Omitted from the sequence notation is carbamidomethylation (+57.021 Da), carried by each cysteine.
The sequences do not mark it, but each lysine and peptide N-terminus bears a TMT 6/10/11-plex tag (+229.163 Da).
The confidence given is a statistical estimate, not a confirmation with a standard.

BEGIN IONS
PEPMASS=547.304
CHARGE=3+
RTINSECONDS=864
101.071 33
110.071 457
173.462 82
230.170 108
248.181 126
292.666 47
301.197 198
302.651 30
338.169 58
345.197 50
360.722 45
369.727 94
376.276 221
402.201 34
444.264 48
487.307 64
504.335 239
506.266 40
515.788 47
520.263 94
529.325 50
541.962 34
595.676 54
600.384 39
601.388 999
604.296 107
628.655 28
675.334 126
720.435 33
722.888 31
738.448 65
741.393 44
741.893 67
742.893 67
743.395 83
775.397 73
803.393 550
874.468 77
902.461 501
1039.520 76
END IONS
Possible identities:
1. DVCAQVHPQK - 99%
Bonds covered: 9 of 9
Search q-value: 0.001
Neutral mass: 1638.890 Da
Order not fixed by the main ion series: none
Fragment annotation:
101.071: imm Q
110.071: imm H
230.170: tag ion
301.197: y3++
345.197: b1
369.727: y4++
376.276: y1
444.264: b2
487.307: y2-NH3
504.335: y2
520.263: b7++
601.388: y3
604.296: b3
675.334: b4
720.435: y4-H2O
738.448: y4
775.397: a5
803.393: b5
874.468: a6
902.461: b6
1039.520: b7

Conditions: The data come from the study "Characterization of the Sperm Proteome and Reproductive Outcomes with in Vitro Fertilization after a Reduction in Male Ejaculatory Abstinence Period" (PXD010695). Sample: Homo sapiens. Digested with trypsin. Note that the data were acquired on Orbitrap Fusion with HCD fragmentation.